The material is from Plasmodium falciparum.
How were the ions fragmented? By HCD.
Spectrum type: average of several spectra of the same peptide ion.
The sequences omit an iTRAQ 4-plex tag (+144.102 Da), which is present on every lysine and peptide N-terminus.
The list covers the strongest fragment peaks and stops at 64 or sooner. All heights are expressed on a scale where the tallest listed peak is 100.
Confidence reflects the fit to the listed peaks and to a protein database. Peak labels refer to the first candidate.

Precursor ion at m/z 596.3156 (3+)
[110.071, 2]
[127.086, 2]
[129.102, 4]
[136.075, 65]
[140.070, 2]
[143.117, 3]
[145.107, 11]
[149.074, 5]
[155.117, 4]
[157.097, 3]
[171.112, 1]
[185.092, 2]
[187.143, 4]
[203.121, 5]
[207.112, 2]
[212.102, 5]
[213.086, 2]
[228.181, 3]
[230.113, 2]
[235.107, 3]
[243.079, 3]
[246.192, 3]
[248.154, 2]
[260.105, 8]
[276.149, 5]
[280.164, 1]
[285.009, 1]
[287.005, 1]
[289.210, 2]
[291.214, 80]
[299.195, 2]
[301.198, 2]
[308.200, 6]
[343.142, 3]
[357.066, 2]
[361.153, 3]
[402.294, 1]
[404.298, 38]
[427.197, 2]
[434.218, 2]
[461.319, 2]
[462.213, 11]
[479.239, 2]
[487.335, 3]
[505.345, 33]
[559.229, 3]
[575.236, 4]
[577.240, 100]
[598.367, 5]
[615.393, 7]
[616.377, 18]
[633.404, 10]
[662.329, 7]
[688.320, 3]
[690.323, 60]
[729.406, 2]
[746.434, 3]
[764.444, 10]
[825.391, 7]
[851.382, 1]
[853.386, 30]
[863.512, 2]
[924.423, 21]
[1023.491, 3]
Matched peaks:
ion	m/z
y1 +K	291.214
y2 +L	404.298
y3 +T	505.345
y4 +Q	633.404
y5 +M	764.444
y6 +V	863.512
b1 +M	276.149
b3 +GE	462.213
b4 +D	577.240
b5 +I	690.323
b6 +Y	853.386
b7 +A	924.423
b8 +V	1023.491
y3-18	487.335
y4-18	615.393
y4-17	616.377
y4-18^2	308.200
y5-18	746.434
b4-18	559.229
a1	248.154
a3	434.218
a5	662.329
a6	825.391
int. AV-28	143.117
int. AV	171.112
int. YA-28	207.112
int. QT-18	212.102
int. QT	230.113
int. YA	235.107
int. MQ	260.105
int. MQT-18	343.142
int. MQT	361.153
imm Y	136.075
tag ion	145.107
Putative peptide: MGEDIYAVMQTLK - confident
Modifications: only the fixed ones
Molecular formula: C73[13C]6H131N17[15N]2O23S2
Share of listed intensity explained: 88%